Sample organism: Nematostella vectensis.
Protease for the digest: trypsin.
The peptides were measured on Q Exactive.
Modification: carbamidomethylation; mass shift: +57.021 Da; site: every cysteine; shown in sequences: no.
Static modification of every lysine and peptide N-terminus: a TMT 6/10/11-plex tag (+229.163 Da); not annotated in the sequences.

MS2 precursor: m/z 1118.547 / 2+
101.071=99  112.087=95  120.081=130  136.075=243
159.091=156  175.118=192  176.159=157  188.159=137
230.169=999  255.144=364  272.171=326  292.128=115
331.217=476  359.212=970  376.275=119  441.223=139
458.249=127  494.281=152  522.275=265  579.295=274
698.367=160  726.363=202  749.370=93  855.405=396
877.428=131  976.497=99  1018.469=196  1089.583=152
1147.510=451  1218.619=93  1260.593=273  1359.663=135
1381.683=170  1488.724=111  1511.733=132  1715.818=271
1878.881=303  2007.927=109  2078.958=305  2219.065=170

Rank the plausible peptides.
EYGFEYELVQYQWPR
Assignment confidence: almost certain

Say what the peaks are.
175.118 is y1+; 272.171 is y2+; 458.249 is y3+; 749.370 is y5+; 877.428 is y6+; 976.497 is y7+; 1089.583 is y8+; 1218.619 is y9+; 1381.683 is y10+; 359.212 is b1+; 522.275 is b2+; 579.295 is b3+; 726.363 is b4+; 855.405 is b5+; 1018.469 is b6+; 1147.510 is b7+; 1260.593 is b8+; 1359.663 is b9+; 255.144 is y2-NH3+; 441.223 is y3-NH3+; 331.217 is a1+; 494.281 is a2+; 698.367 is a4+; 292.128 is internal QY; 101.071 is imm. Q; 112.087 is imm. R-NH3; 120.081 is imm. F; 136.075 is imm. Y; 159.091 is imm. W; 230.169 is tag ion

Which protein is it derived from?
Glucosyltransferase 24 catalytic domain-containing protein (NEMVEDRAFT_v1g135928, A7SWY1), residues 69 to 83; the same sequence is also encoded elsewhere (other genes: 2).

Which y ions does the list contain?
y1, y2, y3, y5, y6, y7, y8, y9 and y10.

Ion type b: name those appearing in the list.
b1, b2, b3, b4, b5, b6, b7, b8 and b9.